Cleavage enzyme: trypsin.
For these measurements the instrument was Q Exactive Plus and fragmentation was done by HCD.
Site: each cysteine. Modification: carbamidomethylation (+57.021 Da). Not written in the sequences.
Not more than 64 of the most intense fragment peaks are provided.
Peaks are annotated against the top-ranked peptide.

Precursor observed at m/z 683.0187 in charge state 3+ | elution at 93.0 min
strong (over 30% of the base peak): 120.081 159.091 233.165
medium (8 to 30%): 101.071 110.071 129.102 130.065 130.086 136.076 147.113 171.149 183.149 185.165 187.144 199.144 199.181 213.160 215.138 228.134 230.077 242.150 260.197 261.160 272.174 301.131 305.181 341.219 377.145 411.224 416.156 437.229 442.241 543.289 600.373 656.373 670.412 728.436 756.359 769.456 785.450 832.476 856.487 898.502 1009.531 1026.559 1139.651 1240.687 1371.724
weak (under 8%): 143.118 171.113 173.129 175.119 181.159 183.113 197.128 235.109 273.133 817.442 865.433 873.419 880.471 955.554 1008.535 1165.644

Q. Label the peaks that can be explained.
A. immonium Q = 101.071, immonium H = 110.071, immonium F = 120.081, y1-H2O = 129.102, y1-NH3 = 130.086, y1 = 147.113, immonium W = 159.091, internal TI-CO = 187.144, internal TI-H2O = 197.128, internal TI = 215.138, internal DN = 230.077, a2 = 233.165, internal IQ = 242.150, b2 = 261.160, internal NW-CO = 273.133, internal NW = 301.131, y3 = 305.181, internal FDN = 377.145, internal DNW = 416.156, y4 = 442.241, y5 = 543.289, y6 = 656.373, y7 = 769.456, y8 = 898.502, y9-NH3 = 1009.531, y9 = 1026.559, y10 = 1139.651, y11 = 1240.687, y12 = 1371.724

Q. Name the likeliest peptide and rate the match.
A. IFDNWMTIQELLTHGTK - near certain

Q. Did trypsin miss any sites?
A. Count: 0.

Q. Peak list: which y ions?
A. y1, y3, y4, y5, y6, y7, y8, y9, y10, y11 and y12.

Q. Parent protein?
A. E3 ubiquitin-protein ligase PDZRN3 (PDZRN3, Q9UPQ7), residues 1033 to 1049.

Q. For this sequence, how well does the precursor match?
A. That is an error of +4.8 ppm, since the calculated m/z is 683.0154.